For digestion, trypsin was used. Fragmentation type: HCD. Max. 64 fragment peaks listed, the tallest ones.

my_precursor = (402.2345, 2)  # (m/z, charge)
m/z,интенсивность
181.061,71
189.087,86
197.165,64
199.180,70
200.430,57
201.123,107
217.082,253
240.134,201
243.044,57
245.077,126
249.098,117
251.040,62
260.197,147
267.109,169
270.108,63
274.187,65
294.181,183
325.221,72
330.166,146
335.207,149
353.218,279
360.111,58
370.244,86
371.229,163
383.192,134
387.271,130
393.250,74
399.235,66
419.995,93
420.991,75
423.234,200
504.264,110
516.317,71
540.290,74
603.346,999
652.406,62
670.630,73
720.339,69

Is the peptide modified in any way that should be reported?
No.

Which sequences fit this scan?
* SISELVR, probability 95%

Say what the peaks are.
201.123 b2, 274.187 y2, 330.166 int ISE, 370.244 y3-NH3, 387.271 y3, 516.317 y4, 603.346 y5

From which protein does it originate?
Probable nicotinate-nucleotide pyrophosphorylase [carboxylating] (nadC, Q8KB55), residues 215 to 221.

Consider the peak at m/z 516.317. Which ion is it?
The ion at m/z 516.317 is y4, corresponding to the last 4 residues (ELVR), charge 1+.

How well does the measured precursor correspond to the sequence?
Expected m/z 402.2347; deviation -0.5 ppm.

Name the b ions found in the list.
b2.